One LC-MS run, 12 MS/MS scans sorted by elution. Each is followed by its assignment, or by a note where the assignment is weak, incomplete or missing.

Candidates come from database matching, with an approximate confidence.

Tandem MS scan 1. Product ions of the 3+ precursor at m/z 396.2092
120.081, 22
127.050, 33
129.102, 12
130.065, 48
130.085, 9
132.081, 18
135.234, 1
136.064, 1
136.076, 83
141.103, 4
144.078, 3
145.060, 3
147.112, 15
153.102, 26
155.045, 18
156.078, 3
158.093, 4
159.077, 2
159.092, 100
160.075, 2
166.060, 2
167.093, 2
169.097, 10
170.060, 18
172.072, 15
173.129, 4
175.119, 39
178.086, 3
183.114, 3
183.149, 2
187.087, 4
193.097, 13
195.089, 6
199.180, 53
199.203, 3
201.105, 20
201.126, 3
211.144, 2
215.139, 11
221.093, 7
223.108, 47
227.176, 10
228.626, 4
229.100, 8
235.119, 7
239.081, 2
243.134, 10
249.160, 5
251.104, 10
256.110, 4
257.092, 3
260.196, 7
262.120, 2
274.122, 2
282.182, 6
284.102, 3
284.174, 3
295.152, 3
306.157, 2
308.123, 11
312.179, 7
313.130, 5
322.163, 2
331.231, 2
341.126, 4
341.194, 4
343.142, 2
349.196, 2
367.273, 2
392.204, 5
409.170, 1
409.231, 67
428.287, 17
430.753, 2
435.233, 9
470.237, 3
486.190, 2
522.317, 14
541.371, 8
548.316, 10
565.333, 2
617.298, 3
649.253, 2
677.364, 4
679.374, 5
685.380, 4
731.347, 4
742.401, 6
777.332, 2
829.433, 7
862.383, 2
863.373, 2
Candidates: {"LIPMNFEGHK selected as M+1": "90%"}
PTMs: none; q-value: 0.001; Stretches of unproven order: none
Identified fragments:
199.180 → a2+
120.081 → immonium F
147.112 → y1+
129.102 → y1-H2O+
227.176 → b2+
130.085 → y1-NH3+
341.194 → y3+
731.347 → y6+
470.237 → y4+
617.298 → y5+
284.174 → y2+
862.383 → y7+

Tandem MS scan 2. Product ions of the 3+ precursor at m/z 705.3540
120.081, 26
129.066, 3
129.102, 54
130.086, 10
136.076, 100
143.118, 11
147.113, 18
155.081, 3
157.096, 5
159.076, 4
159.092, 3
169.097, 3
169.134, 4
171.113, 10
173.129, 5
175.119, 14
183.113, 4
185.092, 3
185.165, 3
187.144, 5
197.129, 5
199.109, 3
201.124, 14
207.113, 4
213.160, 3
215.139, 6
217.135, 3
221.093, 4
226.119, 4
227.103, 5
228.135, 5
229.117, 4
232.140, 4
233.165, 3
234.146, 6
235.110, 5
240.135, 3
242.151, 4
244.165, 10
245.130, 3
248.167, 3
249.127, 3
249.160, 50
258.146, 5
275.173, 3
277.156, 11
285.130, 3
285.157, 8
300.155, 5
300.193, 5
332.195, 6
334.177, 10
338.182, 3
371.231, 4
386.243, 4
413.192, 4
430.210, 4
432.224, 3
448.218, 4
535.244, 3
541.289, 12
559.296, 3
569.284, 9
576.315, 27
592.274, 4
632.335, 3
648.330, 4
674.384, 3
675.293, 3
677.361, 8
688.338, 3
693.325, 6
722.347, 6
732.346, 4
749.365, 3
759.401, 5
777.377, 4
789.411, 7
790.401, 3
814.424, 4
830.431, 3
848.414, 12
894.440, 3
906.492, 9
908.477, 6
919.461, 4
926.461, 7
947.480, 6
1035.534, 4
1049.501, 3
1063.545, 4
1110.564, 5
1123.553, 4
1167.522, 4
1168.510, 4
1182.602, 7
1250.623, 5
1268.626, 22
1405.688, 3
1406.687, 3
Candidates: {"LYGVQFHPEVEHTPFGQK selected as M+1": "95%"}
PTMs: none; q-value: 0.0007; Stretches of unproven order: L1-Y2, V4-F6, P8-E11
Identified fragments:
136.076 → immonium Y
129.102 → y1-H2O+
249.160 → a2+
576.315 → y5+
120.081 → immonium F
1268.626 → y11+
147.113 → y1+
201.124 → internal EV-CO
277.156 → b2+
171.113 → internal TP-CO
130.086 → y1-NH3+
334.177 → b3+
677.361 → y6+
285.157 → internal GVQ
693.325 → internal PEVEHT
332.195 → y3+
228.135 → internal VQ
157.096 → internal GV
1250.623 → y11-H2O+
227.103 → internal PE
258.146 → y2-NH3+
413.192 → internal QFH
229.117 → internal EV
448.218 → internal YGVQ
814.424 → y7+
221.093 → internal YG
430.210 → internal PFGQ
592.274 → internal PEVEH
199.109 → internal TP
1406.687 → y12+ 13C
217.135 → internal PF-CO
1405.688 → y12+
432.224 → internal GVQF
559.296 → y5-NH3+
240.135 → y4++
275.173 → y2+
245.130 → internal PF

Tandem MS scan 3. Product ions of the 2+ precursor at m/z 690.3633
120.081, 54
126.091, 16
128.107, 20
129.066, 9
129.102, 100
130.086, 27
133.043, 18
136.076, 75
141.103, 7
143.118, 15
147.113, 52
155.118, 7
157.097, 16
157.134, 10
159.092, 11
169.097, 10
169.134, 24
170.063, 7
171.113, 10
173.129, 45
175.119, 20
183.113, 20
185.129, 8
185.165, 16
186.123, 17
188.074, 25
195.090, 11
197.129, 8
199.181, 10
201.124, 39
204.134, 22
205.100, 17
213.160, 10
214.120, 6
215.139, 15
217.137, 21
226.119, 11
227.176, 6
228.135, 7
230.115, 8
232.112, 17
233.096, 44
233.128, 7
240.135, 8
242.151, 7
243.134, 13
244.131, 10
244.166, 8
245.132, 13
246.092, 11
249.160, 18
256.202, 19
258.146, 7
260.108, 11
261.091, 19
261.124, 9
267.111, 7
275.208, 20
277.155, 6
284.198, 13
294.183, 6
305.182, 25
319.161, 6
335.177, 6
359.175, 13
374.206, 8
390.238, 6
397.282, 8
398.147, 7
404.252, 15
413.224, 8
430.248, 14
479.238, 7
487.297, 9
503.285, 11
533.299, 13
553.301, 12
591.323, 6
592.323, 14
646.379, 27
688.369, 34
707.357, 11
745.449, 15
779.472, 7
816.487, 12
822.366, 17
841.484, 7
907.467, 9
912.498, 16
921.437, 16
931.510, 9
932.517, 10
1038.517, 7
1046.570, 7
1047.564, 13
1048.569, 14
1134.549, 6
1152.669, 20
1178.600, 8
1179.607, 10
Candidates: {"VTMNDAVLEVTGK selected as M+3": "99%"}
PTMs: none; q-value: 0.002; Stretches of unproven order: V1-T2, M3-N4
Identified fragments:
129.102 → y1-H2O+
147.113 → y1+
173.129 → a2+
201.124 → b2+
130.086 → y1-NH3+
646.379 → y6+
305.182 → y3+
204.134 → y2+
183.113 → b2-H2O+
186.123 → y2-H2O+
745.449 → y7+
404.252 → y4+
284.198 → internal AVL
533.299 → y5+
816.487 → y8+
932.517 → y9+ 13C
931.510 → y9+
240.135 → internal VTG-H2O
258.146 → internal VTG

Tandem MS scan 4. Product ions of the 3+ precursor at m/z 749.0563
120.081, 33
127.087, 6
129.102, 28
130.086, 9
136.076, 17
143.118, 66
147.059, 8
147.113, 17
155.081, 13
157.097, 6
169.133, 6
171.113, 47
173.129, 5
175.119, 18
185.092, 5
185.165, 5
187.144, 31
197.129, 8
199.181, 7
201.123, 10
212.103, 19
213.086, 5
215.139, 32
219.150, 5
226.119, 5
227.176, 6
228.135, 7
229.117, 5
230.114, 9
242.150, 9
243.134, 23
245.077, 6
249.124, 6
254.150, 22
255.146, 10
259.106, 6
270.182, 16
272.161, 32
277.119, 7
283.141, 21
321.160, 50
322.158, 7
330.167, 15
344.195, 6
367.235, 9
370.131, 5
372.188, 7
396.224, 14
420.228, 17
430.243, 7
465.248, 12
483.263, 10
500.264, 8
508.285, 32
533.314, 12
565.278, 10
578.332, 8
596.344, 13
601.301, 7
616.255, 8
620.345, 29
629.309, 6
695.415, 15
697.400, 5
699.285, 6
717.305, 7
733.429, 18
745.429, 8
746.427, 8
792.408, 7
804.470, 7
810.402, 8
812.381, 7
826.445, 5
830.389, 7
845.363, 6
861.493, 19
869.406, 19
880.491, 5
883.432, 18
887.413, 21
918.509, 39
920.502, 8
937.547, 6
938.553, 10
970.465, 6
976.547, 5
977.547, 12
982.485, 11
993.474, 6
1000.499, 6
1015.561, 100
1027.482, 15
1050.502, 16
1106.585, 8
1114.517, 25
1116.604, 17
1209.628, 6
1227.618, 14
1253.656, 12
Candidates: not identified

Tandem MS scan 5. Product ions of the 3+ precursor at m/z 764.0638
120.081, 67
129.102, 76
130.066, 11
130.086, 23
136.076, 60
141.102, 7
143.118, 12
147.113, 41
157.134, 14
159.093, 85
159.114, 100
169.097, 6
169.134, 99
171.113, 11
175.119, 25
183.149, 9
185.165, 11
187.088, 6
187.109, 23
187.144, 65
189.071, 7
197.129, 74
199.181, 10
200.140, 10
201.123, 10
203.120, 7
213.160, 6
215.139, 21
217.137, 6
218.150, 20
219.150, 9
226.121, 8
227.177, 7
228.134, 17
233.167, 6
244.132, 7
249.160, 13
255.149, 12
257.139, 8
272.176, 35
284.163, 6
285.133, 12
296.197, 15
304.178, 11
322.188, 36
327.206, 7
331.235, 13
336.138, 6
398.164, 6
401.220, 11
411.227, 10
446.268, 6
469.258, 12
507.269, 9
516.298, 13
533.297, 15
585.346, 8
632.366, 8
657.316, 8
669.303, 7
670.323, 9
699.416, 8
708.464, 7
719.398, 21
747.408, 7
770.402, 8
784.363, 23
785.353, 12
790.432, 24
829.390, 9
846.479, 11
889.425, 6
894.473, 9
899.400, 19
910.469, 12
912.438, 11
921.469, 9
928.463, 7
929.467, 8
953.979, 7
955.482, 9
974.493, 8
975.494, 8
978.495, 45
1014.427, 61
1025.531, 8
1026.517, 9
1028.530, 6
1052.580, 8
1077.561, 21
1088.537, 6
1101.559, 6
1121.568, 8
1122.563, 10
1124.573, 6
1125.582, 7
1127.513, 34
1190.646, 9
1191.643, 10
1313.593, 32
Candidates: {"SVPVVDEEDKLVGMASVSDLAK selected as M+2": "99%"}
PTMs: none; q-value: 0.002; Stretches of unproven order: S1-V2, V4-K10
Identified fragments:
159.114 → a2+
129.102 → y1-H2O+
978.495 → y10+
147.113 → y1+
790.432 → y8+
130.086 → y1-NH3+
187.109 → b2+
719.398 → y7+
1077.561 → y11+
218.150 → y2+
296.197 → internal VPV
533.297 → y5+
331.235 → y3+
401.220 → internal LVGM
1191.643 → y12+ 13C
200.140 → y2-H2O+
411.227 → internal PVVD
201.123 → y2-NH3+
1190.646 → y12+
921.469 → y9+
632.366 → y6+
284.163 → b3+
169.097 → b2-H2O+
446.268 → y4+

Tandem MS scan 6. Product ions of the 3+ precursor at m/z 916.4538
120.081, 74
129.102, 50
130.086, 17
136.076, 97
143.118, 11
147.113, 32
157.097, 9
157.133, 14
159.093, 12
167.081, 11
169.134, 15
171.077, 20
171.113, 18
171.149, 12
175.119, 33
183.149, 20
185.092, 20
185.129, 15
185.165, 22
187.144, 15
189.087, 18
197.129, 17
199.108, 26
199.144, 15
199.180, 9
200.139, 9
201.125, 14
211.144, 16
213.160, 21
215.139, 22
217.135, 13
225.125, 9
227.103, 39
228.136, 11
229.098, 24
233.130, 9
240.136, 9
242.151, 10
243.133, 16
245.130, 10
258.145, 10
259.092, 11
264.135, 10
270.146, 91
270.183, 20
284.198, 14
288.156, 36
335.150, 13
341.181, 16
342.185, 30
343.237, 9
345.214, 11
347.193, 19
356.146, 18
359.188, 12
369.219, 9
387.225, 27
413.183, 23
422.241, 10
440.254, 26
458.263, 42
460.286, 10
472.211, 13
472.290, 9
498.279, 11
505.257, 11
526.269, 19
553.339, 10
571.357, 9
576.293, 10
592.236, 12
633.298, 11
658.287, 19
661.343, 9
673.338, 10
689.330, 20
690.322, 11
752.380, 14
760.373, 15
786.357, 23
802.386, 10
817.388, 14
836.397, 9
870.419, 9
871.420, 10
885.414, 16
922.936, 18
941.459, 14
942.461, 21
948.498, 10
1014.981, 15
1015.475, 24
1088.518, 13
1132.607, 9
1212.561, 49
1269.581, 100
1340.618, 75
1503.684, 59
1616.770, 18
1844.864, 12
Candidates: {"STVVAIFPSPMLYAGPTEVQWHC[Carbamidomethyl]R selected as M+1": "99%"}
PTMs: carbamidomethylation on C23; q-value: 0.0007; Protein: 3'-phosphoadenosine 5'-phosphosulfate synthase 2 (PAPSS2, A0A8V0ZJE4); Stretches of unproven order: S1-T2, P8-S9, P10-M11, P16-E18
Identified fragments:
1269.581 → y10+
136.076 → immonium Y
270.146 → b3-H2O+
1340.618 → y11+
120.081 → immonium F
1503.684 → y12+
1212.561 → y9+
458.263 → b5+
288.156 → b3+
175.119 → y1+
342.185 → internal PML
387.225 → b4+
199.108 → internal PT
440.254 → b5-H2O+
1015.475 → y17++ 13C
786.357 → y5+
270.183 → internal VVA
185.092 → internal PS
171.077 → b2-H2O+
658.287 → y4+
526.269 → internal PSPML
171.113 → internal VA
1616.770 → y13+
189.087 → b2+
922.936 → y15++
885.414 → y6+
199.144 → internal VV
185.129 → internal AI
1014.981 → y17++
201.125 → internal TV
284.198 → internal VAI
157.133 → internal AI-CO
472.211 → y3+
1088.518 → y18++
217.135 → internal FP-CO
335.150 → y2+
159.093 → immonium W
1844.864 → y15+
171.149 → internal VV-CO
167.081 → internal PS-H2O
143.118 → internal VA-CO
228.136 → internal VQ
245.130 → internal FP
553.339 → b6-H2O+
157.097 → internal PS-CO
369.219 → b4-H2O+
200.139 → internal VQ-CO

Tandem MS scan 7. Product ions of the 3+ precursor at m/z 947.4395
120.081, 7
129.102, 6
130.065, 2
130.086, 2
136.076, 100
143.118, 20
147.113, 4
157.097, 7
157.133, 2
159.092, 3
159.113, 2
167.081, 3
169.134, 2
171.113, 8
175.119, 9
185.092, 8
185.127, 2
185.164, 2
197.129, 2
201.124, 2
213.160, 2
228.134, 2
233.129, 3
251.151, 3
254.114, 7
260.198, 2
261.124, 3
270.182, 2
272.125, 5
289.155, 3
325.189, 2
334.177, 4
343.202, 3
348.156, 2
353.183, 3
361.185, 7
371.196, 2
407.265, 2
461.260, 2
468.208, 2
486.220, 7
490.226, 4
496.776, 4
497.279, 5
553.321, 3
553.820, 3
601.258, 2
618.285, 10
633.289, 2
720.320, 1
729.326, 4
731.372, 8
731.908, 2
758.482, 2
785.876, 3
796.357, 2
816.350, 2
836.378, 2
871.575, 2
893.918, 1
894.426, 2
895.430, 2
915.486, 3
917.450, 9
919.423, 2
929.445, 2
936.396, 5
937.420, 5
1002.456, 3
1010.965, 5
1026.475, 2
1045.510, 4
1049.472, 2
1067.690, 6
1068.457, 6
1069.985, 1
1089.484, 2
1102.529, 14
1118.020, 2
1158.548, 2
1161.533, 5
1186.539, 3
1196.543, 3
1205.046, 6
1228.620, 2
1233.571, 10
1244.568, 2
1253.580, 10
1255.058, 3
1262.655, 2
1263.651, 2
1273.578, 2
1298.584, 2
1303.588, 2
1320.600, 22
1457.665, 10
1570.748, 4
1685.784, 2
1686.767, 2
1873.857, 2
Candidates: {"GIYPSSVDFSTDLHSMGQWIQEGER selected as M+1": "99%"}
PTMs: none; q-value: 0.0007; Stretches of unproven order: G1-I2, V7-D8, G23-E24
Identified fragments:
136.076 → immonium Y
1320.600 → y11+
143.118 → a2+
1102.529 → y9+
1457.665 → y12+
1233.571 → y10+
618.285 → y5+
1253.580 → y22++
175.119 → y1+
917.450 → y7+
171.113 → b2+
731.372 → y6+
185.092 → internal PS
254.114 → internal PSS-H2O
157.097 → internal PS-CO
120.081 → immonium F
361.185 → y3+
486.220 → internal PSSVD
1205.046 → y21++
1010.965 → y17++
937.420 → y16++
272.125 → internal PSS
1161.533 → y20++
1570.748 → y13+
729.326 → y12++
490.226 → y4+
1045.510 → y8+
334.177 → b3+
233.129 → internal YP-CO
251.151 → internal LH
353.183 → internal IQE-H2O
785.876 → y13++
167.081 → internal PS-H2O
261.124 → internal YP
1002.456 → y17-NH3++
159.092 → immonium W
1196.543 → y21-NH3++
1118.020 → y19++
371.196 → internal IQE
633.289 → internal PSSVDF
894.426 → y15++ 13C
1244.568 → y22-H2O++
1685.784 → y14+
1873.857 → y16+
601.258 → y5-NH3+
1303.588 → y11-NH3+
348.156 → internal YPS
893.918 → y15++

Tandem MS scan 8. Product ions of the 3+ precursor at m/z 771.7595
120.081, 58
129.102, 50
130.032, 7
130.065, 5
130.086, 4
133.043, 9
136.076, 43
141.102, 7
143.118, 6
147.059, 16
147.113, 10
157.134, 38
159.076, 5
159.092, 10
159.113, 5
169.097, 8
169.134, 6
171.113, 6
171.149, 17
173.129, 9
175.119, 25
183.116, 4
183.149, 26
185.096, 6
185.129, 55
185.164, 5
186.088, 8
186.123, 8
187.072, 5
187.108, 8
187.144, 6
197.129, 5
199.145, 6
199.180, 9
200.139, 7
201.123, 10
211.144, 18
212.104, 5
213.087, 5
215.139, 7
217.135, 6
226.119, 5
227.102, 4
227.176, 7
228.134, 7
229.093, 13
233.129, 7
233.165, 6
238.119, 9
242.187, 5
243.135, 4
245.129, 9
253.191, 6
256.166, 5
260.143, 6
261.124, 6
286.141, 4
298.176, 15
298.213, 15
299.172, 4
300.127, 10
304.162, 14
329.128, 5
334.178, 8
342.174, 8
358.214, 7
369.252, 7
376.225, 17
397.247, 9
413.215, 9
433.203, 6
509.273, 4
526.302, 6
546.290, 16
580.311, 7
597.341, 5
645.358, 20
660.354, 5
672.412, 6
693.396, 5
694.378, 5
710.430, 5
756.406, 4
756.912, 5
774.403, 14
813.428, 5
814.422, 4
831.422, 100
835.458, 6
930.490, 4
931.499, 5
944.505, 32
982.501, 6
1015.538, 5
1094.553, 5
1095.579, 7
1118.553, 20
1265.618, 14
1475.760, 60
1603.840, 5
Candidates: {"LALANNLKPIFC[Propionamide]IGEVLEER": "75%", "another sequence or form": "25%"}
Identified fragments:
831.422 → y7+
1475.760 → y12+
120.081 → immonium F
185.129 → b2+
157.134 → a2+
944.505 → y8+
183.149 → internal PI-CO
175.119 → y1+
1118.553 → y9+
645.358 → y5+
211.144 → internal PI
546.290 → y4+
298.213 → b3+
304.162 → y2+
1265.618 → y10+
774.403 → y6+
229.093 → internal NN
413.215 → internal LANN
186.088 → internal AN
580.311 → b6-NH3+
228.134 → internal NL
369.252 → b4+
215.139 → internal LE-CO
200.139 → internal NL-CO
358.214 → internal PIF
433.203 → y3+
171.113 → internal IG
143.118 → internal IG-CO
242.187 → internal LK
187.072 → internal GE
159.076 → internal GE-CO
597.341 → b6+
256.166 → internal ALA
693.396 → b7-NH3+
1603.840 → y13+
299.172 → internal LAN
286.141 → internal GEV
243.135 → internal LE

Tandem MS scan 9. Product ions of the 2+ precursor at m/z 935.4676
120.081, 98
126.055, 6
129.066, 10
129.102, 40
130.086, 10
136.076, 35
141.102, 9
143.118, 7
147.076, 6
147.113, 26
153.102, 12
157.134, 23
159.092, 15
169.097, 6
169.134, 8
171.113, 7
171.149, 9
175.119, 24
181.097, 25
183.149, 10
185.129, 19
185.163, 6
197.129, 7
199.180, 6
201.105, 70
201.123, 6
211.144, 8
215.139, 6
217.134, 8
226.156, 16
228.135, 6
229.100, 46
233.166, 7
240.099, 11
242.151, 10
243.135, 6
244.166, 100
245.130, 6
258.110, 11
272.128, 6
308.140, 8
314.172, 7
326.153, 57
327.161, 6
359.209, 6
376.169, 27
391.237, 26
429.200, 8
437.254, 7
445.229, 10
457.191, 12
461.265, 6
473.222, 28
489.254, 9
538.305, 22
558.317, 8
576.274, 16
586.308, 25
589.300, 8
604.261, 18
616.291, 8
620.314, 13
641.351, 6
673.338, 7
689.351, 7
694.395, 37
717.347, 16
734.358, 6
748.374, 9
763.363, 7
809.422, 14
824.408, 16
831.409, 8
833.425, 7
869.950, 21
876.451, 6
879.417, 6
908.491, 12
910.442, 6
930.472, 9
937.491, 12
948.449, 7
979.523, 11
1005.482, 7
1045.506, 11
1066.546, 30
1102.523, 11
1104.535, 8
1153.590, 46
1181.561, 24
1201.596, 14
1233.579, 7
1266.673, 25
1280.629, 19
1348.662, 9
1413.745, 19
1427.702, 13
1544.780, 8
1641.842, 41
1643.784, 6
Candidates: {"ALEQFVDELSNWYVR selected as M+1": "95%"}
PTMs: none; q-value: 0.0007; Stretches of unproven order: A1-L2, D7-E8, S10-W12, Y13-V14
Identified fragments:
120.081 → immonium F
136.076 → immonium Y
175.119 → y1+
1181.561 → y9+
157.134 → a2+
185.129 → b2+
1280.629 → y10+
824.408 → y6+
159.092 → immonium W
1427.702 → y11+
937.491 → y7+
589.300 → b5+
437.254 → y3+
314.172 → b3+

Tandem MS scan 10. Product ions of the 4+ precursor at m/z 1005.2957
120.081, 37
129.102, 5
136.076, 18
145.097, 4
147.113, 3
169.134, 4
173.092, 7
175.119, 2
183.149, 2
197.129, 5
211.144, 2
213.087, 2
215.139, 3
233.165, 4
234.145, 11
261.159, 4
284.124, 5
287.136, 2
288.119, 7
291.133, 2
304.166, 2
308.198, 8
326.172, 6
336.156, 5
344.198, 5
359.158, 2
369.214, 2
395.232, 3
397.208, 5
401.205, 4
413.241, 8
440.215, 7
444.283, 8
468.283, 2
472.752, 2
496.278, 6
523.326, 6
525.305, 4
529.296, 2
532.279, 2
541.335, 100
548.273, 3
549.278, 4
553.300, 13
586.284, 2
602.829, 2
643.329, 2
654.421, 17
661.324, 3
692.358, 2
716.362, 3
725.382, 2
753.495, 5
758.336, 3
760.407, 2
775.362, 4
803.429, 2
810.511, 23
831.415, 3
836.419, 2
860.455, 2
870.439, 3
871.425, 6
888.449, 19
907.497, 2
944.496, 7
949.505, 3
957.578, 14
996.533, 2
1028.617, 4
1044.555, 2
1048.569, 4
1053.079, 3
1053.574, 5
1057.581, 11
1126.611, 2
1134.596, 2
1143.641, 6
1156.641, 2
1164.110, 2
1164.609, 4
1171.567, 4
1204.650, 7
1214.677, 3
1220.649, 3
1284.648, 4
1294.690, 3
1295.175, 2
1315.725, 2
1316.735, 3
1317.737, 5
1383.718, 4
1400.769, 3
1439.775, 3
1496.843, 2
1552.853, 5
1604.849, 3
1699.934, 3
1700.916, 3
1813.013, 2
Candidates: {"TAYPVENIPDALVPSIGGHPNAIIFLTADAFGVLPPISK selected as M+3": "98%"}
PTMs: none; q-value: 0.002; Stretches of unproven order: T1-A2, P4-V5, P9-A11, P14-I23, F25-L26, P36-I37
Identified fragments:
541.335 → y5+
120.081 → immonium F
810.511 → y8+
888.449 → b8+
136.076 → immonium Y
654.421 → y6+
957.578 → y9+
553.300 → internal PVENI
234.145 → y2+
444.283 → y4+
308.198 → internal LPP
440.215 → internal PVEN
288.119 → internal TAD
173.092 → b2+
496.278 → internal PDALV
1143.641 → y11+
871.425 → b8-NH3+
523.326 → y5-H2O+
326.172 → internal PVE
284.124 → internal PDA
397.208 → internal IPDA
753.495 → y7+
197.129 → internal PV
336.156 → b3+
129.102 → y1-H2O+
1383.718 → b13+
1171.567 → b11+
145.097 → a2+
775.362 → b7+
169.134 → internal PV-CO
1028.617 → y10+
261.159 → internal IF
549.278 → internal PSIGGH
1284.648 → b12+
1164.609 → b23++ 13C
233.165 → internal IF-CO
401.205 → internal LTAD
395.232 → internal PPIS
661.324 → b6+
1214.677 → y12+
758.336 → b7-NH3+
1316.735 → y26++
1220.649 → b24++
147.113 → y1+
215.139 → internal LT
870.439 → b8-H2O+
1315.725 → y13+
860.455 → a8+
1126.611 → y11-NH3+
183.149 → internal IP-CO
211.144 → internal IP
532.279 → b5+
213.087 → internal PD
359.158 → internal TADA
304.166 → internal FGV
1164.110 → b23++

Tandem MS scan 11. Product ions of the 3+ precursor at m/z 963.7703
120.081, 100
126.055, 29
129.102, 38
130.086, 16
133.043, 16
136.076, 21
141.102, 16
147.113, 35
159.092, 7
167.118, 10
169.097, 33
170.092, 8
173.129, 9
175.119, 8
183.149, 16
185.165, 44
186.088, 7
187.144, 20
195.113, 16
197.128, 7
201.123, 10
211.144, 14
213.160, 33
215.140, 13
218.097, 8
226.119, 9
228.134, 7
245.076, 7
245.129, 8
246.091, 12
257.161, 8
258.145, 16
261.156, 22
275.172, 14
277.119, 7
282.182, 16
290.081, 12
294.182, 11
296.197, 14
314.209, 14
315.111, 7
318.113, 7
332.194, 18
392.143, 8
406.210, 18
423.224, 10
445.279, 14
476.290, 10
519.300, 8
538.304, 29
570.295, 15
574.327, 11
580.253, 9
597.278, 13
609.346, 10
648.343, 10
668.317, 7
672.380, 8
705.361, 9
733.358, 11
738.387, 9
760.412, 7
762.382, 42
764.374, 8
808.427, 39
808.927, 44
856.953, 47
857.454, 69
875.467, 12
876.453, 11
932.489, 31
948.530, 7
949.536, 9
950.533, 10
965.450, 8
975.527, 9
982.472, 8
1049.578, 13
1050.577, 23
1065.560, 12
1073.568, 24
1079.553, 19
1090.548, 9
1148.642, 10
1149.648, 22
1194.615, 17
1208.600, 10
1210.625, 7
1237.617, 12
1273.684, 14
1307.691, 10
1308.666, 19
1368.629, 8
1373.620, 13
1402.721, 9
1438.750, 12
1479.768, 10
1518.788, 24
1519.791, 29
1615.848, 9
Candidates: {"GQGPAWANSLFEDFC[Carbamidomethyl]EFGLGMELANK selected as M+1": "98%"}
PTMs: carbamidomethylation on C15; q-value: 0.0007; Stretches of unproven order: G1-Q2, G3-W6, N8-L10, F11-D13
Identified fragments:
120.081 → immonium F
857.454 → y8-H2O+
762.382 → y7+
129.102 → y1-H2O+
147.113 → y1+
932.489 → y9+
261.156 → y2+
1079.553 → y10+
332.194 → y3+
130.086 → y1-NH3+
133.043 → immonium C(cam)
445.279 → y4+
597.278 → b6+
1373.620 → b13+
875.467 → y8+
574.327 → y5+
1208.600 → y11+
705.361 → y6+
580.253 → b6-NH3+
226.119 → internal GPA
982.472 → b10+
1368.629 → y12+
392.143 → internal FED
965.450 → b10-NH3+
228.134 → internal GLG
318.113 → internal GME
159.092 → immonium W
668.317 → b7+
186.088 → b2+

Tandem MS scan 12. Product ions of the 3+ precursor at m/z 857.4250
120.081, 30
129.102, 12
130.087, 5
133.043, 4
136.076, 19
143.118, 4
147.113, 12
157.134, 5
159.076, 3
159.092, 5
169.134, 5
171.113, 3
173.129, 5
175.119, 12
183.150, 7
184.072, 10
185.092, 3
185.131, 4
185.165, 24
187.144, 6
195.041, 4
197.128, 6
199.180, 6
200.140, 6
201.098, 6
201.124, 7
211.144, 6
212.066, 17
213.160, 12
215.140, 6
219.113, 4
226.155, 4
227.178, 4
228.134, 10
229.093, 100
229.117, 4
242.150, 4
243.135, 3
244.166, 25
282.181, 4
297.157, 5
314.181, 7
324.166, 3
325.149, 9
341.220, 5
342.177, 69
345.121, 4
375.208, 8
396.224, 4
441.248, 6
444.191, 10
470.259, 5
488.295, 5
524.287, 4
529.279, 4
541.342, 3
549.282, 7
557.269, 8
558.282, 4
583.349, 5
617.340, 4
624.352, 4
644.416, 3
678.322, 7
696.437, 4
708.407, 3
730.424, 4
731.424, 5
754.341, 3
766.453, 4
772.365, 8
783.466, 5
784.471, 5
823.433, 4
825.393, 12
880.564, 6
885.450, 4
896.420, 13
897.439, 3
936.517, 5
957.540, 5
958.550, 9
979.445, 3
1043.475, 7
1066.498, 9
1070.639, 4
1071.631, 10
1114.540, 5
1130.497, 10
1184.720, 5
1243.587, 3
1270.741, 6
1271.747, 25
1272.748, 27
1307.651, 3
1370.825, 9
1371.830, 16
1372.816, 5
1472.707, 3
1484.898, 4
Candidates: {"VIPSC[Carbamidomethyl]VIGSAITGALSM[Oxidation]AFEC[Carbamidomethyl]TLR selected as M+1": "90%"}
PTMs: carbamidomethylation on C5, oxidation on M17 and carbamidomethylation on C21; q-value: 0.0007; Stretches of unproven order: V1-I2, P3-C5, V6-I11, T12-A14, C21-L23
Identified fragments:
120.081 → immonium F
185.165 → a2+
896.420 → y7+
825.393 → y6+
175.119 → y1+
213.160 → b2+
1130.497 → y9+
1066.498 → y9-CH4SO+
557.269 → b5+
1043.475 → y8+
549.282 → y4+
678.322 → y5+
133.043 → immonium C(cam)
529.279 → a5+
1243.587 → y10+
1472.707 → y13+

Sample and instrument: Protease used: trypsin. Tandem mass spectra were obtained on Q Exactive HF by means of HCD fragmentation.